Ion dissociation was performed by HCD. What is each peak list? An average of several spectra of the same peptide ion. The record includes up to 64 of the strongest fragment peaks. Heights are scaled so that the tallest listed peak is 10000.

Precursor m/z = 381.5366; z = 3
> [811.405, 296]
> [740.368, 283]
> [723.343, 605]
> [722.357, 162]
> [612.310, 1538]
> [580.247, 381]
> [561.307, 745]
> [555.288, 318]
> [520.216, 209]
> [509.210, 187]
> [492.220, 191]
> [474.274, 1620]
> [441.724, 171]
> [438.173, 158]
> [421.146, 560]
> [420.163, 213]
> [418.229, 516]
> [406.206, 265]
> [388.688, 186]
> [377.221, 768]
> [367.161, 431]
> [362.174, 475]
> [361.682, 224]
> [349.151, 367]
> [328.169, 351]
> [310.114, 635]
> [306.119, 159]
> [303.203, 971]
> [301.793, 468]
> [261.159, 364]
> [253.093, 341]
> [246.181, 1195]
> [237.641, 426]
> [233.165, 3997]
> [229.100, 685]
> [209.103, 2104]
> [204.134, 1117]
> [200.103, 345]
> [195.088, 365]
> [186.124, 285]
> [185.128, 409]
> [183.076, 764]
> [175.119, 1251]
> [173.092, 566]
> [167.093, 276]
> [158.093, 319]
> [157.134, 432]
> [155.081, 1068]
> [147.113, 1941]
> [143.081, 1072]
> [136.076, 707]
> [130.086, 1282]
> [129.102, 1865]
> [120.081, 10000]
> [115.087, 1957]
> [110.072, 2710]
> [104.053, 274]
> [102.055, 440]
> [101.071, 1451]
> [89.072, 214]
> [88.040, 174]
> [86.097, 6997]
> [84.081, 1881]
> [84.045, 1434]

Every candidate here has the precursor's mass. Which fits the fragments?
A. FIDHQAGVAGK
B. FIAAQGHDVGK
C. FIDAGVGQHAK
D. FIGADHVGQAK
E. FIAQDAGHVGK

Candidate B, FIAAQGHDVGK.

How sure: 99%
Marked peaks: y1 = 147.11, y2 = 204.13, y3 = 303.20, y4 = 418.23, y5 = 555.29, y6 = 612.31, y7 = 740.37, y8 = 811.41, y8^2 = 406.21, y9^2 = 441.72, b2 = 261.16, y1-H2O = 129.10, y1-NH3 = 130.09, y2-H2O = 186.12, y7-H2O = 722.36, y7-NH3 = 723.34, y7-H2O^2 = 361.68, y7-NH3^2 = 362.17, a2 = 233.17, internal-AA-CO = 115.09, internal-AA = 143.08, internal-IA-CO = 157.13, internal-GH-CO = 167.09, internal-IA = 185.13, internal-GH = 195.09, internal-AQ = 200.10, internal-HD = 253.09, internal-GHD = 310.11, internal-QGHD = 438.17, immonium Q-NH3 = 84.05, immonium K-NH3 = 84.08, immonium L/I = 86.10, immonium D = 88.04, immonium Q = 101.07, immonium H = 110.07, immonium F = 120.08